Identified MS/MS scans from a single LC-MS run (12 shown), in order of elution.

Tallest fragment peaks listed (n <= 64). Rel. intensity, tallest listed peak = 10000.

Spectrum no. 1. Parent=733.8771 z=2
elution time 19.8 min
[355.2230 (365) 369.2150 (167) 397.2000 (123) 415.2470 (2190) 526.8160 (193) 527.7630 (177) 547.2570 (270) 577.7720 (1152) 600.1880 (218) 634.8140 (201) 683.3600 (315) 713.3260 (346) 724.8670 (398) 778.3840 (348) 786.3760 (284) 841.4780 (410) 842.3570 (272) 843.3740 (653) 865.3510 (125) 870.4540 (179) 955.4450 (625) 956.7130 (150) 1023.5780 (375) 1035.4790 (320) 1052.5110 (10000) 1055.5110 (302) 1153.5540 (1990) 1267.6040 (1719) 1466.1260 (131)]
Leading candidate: SLITPLEESQHGR
Posterior probability: 0.90
Also possible: none
Monoisotopic mass: 1465.7525 Da | Backbone bonds with an ion: 5 of 12 | Stretches of unproven order: S1-I3, E8-R13
Fragment ions: 415.2470 b4 | 713.3260 y6 | 724.8670 precursor-18^2 | 842.3570 y7 | 955.4450 y8 | 1035.4790 y9-17 | 1052.5110 y9 | 1153.5540 y10

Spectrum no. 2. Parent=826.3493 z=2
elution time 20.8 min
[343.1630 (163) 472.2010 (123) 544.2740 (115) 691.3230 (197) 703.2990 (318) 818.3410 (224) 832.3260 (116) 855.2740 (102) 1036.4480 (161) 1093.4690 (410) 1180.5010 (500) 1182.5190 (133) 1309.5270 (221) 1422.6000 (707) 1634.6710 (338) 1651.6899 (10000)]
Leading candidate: NDLESGSEEFTHMR
Posterior probability: 0.99
Also possible: none
Monoisotopic mass: 1650.6944 Da | Backbone bonds with an ion: 8 of 13 | Stretches of unproven order: N1-L3, T11-R14
Fragment ions: 343.1630 b3 | 472.2010 b4 | 544.2740 y4 | 691.3230 y5 | 703.2990 b7 | 832.3260 b8 | 1036.4480 y8 | 1093.4690 y9 | 1180.5010 y10 | 1309.5270 y11 | 1651.6899 precursor

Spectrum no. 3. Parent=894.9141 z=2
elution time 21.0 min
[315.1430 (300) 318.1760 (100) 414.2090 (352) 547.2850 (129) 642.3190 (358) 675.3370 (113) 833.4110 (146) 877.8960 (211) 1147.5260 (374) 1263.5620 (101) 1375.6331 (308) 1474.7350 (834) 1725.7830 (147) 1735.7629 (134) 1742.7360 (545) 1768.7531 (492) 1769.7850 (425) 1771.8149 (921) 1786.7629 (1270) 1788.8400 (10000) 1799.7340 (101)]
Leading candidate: WQVLDGEQGTQTQNGK
Posterior probability: 0.90
Also possible: none
Monoisotopic mass: 1787.8438 Da | Backbone bonds with an ion: 7 of 15 | Stretches of unproven order: W1-Q2, L4-D5, G6-Q8, G9-T10, T12-Q13, N14-K16
Fragment ions: 315.1430 b2 | 318.1760 y3 | 414.2090 b3 | 547.2850 y5 | 642.3190 b5 | 675.3370 y6 | 833.4110 y8 | 1147.5260 y11 | 1375.6331 y13 | 1788.8400 precursor

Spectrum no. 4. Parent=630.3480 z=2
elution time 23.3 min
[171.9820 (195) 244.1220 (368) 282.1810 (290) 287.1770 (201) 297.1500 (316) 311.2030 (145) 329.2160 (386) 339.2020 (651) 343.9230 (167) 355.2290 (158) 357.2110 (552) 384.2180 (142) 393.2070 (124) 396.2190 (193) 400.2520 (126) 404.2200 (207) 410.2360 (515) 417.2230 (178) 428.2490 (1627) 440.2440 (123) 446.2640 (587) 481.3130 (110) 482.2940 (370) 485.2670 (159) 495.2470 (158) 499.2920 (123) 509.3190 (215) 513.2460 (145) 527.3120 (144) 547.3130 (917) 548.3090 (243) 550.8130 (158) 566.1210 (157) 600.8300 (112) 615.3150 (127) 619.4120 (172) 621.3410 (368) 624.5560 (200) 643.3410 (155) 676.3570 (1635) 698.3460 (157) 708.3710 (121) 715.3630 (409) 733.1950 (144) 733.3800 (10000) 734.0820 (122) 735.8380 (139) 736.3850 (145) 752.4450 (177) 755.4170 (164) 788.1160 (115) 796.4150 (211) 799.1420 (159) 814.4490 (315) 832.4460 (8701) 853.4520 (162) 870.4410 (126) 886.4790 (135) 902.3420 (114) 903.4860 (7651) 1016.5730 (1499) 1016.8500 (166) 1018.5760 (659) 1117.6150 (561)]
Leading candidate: AATLAVGETALSR
Posterior probability: 0.99
Also possible: none
Monoisotopic mass: 1258.6881 Da | Backbone bonds with an ion: 8 of 12 | Stretches of unproven order: A10-R13
Fragment ions: 329.2160 a4 | 339.2020 b4-18 | 357.2110 b4 | 400.2520 a5 | 410.2360 b5-18 | 428.2490 b5 | 446.2640 y4 | 527.3120 b6 | 547.3130 y5 | 621.3410 precursor-18^2 | 676.3570 y6 | 715.3630 y7-18 | 733.3800 y7 | 796.4150 b9-18 | 814.4490 y8-18 | 832.4460 y8 | 903.4860 y9 | 1016.5730 y10 | 1117.6150 y11

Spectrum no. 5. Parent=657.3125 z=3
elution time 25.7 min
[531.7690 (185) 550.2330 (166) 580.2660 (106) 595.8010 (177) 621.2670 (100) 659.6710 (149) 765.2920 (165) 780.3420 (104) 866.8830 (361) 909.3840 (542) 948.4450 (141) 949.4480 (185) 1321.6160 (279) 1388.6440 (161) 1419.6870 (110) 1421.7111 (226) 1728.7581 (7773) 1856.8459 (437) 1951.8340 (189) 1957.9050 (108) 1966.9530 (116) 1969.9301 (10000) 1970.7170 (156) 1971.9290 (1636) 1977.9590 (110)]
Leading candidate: LKPEDIDHIEMVGGC[Carbamidomethyl]TR
Posterior probability: 0.90
Also possible: none
Monoisotopic mass: 1968.9397 Da | Backbone bonds with an ion: 6 of 16 | Stretches of unproven order: P3-D7, H8-I9, M11-V12, G13-R17
Fragment ions: 550.2330 y5 | 580.2660 y10^2 | 595.8010 b10^2 | 780.3420 y7 | 909.3840 y8 | 1728.7581 y15 | 1856.8459 y16 | 1969.9301 precursor

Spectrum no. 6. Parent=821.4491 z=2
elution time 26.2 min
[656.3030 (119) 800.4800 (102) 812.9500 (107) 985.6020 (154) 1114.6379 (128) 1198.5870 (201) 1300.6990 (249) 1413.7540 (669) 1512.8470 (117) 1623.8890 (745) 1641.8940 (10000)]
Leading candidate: EVLGEEGKDIQIIAK
Posterior probability: 0.90
Also possible: none
Monoisotopic mass: 1640.8985 Da | Backbone bonds with an ion: 6 of 14 | Stretches of unproven order: V2-L3, G4-E5, G7-K8, D9-Q11, I12-K15
Fragment ions: 800.4800 y7 | 985.6020 y9 | 1114.6379 y10 | 1198.5870 b11 | 1300.6990 y12 | 1512.8470 y14 | 1641.8940 precursor

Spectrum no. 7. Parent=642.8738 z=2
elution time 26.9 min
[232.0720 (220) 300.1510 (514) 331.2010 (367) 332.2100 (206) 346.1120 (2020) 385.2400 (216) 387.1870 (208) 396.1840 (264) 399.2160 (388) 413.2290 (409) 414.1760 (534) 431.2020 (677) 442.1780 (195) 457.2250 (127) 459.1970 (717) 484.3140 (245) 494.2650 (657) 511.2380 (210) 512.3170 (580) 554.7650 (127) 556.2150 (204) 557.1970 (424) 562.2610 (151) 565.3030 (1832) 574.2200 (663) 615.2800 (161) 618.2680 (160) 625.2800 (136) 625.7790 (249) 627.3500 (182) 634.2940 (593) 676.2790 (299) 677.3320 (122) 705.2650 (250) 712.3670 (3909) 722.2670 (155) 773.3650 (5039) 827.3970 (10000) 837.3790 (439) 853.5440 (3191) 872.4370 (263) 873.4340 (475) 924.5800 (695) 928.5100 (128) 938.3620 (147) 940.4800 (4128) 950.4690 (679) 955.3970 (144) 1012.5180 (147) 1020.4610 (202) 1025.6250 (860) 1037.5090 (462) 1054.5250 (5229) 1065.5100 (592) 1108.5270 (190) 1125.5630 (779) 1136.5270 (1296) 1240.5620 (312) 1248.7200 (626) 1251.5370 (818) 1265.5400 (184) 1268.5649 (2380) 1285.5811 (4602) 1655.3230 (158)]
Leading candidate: ASTTAPVNIAVIK
Posterior probability: 0.90
Also possible: none
Monoisotopic mass: 1283.7449 Da | Backbone bonds with an ion: 3 of 12 | Stretches of unproven order: A1-T3, P6-K13
Fragment ions: 853.5440 y8 | 924.5800 y9 | 1025.6250 y10

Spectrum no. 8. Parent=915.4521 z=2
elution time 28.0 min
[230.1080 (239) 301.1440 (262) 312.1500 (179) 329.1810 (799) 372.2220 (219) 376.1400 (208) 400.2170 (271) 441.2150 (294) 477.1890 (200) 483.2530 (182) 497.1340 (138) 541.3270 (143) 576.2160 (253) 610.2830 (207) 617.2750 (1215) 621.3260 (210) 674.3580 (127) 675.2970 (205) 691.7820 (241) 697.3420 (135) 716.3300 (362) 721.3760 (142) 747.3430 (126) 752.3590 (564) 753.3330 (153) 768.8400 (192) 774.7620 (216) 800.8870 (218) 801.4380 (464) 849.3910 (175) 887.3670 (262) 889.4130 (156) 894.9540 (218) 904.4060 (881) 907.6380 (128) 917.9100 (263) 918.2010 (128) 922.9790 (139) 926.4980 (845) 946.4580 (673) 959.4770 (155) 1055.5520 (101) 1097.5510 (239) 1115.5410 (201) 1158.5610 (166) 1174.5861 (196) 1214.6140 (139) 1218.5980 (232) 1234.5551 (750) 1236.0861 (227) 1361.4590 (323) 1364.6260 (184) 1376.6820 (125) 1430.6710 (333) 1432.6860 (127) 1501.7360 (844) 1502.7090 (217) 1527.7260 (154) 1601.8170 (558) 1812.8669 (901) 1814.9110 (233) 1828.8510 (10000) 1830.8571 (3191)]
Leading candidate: TQVAPDYEPIVPTDER
Posterior probability: 0.90
Also possible: none
Monoisotopic mass: 1828.8843 Da | Backbone bonds with an ion: 6 of 15 | Stretches of unproven order: T1-Q2, P5-D6, P9-R16
Fragment ions: 312.1500 b3-17 | 329.1810 b3 | 372.2220 a4 | 400.2170 b4 | 800.8870 y14^2 | 887.3670 b8-17 | 904.4060 b8 | 926.4980 y8 | 1055.5520 y9 | 1218.5980 y10 | 1430.6710 y12 | 1501.7360 y13

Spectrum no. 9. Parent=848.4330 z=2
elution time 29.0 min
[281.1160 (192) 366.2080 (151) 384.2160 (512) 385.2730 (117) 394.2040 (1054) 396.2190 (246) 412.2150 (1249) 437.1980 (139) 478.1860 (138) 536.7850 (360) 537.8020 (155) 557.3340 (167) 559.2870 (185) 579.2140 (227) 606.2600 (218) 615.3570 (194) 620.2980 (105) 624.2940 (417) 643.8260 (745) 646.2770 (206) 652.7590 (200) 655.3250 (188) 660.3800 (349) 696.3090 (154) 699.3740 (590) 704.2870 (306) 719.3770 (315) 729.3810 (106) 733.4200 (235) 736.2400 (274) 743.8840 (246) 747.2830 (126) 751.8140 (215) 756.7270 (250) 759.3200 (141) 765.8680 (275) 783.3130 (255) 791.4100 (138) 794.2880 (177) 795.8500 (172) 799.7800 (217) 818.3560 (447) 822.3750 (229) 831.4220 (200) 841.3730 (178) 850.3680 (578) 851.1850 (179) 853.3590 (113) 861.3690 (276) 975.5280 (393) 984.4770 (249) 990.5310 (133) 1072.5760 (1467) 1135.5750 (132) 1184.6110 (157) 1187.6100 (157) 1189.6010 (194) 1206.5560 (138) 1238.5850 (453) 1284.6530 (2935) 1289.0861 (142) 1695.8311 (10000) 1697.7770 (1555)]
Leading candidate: NPSIPDPPGYTPALTR
Posterior probability: 0.90
Also possible: none
Monoisotopic mass: 1694.8628 Da | Backbone bonds with an ion: 7 of 15 | Stretches of unproven order: P2-S3, P8-T11, P12-R16
Fragment ions: 394.2040 b4-18 | 412.2150 b4 | 536.7850 y10^2 | 557.3340 y5 | 624.2940 b6 | 699.3740 y13^2 | 791.4100 y15^2 | 975.5280 y9 | 1072.5760 y10 | 1187.6100 y11 | 1284.6530 y12

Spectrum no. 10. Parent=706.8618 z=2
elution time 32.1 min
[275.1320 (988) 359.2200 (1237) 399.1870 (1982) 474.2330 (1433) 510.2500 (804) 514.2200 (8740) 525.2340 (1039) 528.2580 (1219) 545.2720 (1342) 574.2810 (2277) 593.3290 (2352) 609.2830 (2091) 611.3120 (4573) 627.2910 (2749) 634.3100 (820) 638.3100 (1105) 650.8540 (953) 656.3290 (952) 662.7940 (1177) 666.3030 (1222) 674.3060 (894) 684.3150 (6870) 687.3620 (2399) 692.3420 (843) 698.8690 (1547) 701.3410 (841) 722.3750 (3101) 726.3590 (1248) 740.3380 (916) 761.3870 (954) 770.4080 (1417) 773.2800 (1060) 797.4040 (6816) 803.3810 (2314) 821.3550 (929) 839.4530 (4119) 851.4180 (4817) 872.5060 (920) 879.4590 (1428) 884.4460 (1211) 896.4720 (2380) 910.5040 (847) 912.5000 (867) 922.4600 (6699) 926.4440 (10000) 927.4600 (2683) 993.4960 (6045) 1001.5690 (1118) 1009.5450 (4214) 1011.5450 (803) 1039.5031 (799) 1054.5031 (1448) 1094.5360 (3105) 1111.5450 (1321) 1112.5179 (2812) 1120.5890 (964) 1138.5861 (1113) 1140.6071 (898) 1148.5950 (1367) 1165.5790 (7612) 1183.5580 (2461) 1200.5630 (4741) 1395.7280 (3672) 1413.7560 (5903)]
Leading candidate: IVPATEDLGLEQGA
Posterior probability: 0.90
Also possible: none
Monoisotopic mass: 1411.7195 Da | Backbone bonds with an ion: 6 of 13 | Stretches of unproven order: I1-V2, P3-D7, Q12-A14
Fragment ions: 275.1320 y3 | 574.2810 y6 | 593.3290 b6-18 | 687.3620 y7 | 726.3590 b7 | 839.4530 b8 | 896.4720 b9 | 1009.5450 b10 | 1120.5890 b11-18 | 1138.5861 b11 | 1200.5630 y12

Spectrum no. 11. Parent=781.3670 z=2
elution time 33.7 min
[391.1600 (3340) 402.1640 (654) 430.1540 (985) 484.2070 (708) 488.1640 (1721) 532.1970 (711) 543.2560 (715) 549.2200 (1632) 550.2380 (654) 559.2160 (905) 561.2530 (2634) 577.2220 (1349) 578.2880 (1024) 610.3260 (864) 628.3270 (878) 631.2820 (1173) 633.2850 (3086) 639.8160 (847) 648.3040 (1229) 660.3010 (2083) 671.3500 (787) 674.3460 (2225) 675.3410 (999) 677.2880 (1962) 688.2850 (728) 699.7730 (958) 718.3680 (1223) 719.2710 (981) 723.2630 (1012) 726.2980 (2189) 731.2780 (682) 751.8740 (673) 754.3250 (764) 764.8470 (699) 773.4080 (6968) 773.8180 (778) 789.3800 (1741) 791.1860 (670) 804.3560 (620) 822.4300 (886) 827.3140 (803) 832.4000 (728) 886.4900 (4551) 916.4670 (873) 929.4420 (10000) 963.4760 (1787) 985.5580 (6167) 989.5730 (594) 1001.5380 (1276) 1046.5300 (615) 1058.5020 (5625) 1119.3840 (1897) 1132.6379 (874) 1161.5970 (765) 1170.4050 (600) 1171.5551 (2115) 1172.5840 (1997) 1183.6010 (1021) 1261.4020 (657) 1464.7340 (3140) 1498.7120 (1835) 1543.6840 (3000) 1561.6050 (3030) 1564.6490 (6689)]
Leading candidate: DAGFLEPDDIDAVGK
Posterior probability: 0.90
Also possible: none
Monoisotopic mass: 1560.7308 Da | Backbone bonds with an ion: 4 of 14 | Stretches of unproven order: D1-F4, D8-K15
Fragment ions: 391.1600 b4 | 633.2850 b6 | 832.4000 y8 | 1058.5020 y10

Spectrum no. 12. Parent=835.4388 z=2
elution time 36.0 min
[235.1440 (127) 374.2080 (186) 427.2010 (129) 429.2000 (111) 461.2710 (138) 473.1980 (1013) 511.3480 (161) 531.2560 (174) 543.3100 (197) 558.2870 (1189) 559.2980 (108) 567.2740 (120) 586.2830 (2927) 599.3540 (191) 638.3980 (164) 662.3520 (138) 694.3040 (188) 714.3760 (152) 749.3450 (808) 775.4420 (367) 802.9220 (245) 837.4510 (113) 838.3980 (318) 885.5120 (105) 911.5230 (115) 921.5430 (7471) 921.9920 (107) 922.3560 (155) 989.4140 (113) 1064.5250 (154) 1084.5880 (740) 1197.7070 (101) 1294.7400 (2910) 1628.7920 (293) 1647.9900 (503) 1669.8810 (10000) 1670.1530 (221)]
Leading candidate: [Gln->pyro-Glu]-QTYPLYPSVQHLLK
Posterior probability: 0.90
Also possible: none
Monoisotopic mass: 1668.8875 Da | Backbone bonds with an ion: 5 of 13 | Stretches of unproven order: Q1-Y3, P7-V9, Q10-K14
Fragment ions: 461.2710 y8^2 | 473.1980 b4 | 558.2870 a5 | 586.2830 b5 | 599.3540 y10^2 | 638.3980 y5 | 749.3450 b6 | 921.5430 y8 | 1084.5880 y9 | 1197.7070 y10 | 1294.7400 y11 | 1669.8810 precursor

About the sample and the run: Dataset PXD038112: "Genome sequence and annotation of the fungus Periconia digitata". Sample organism: Periconia digitata. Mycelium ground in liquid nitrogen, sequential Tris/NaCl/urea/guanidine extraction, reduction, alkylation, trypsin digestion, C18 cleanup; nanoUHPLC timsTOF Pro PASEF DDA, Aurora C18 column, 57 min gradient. Sample details: strain: Y3 (CNCM I-4278); material: mycelium. Proteins were cut into peptides with trypsin. Which instrument? timsTOF Pro.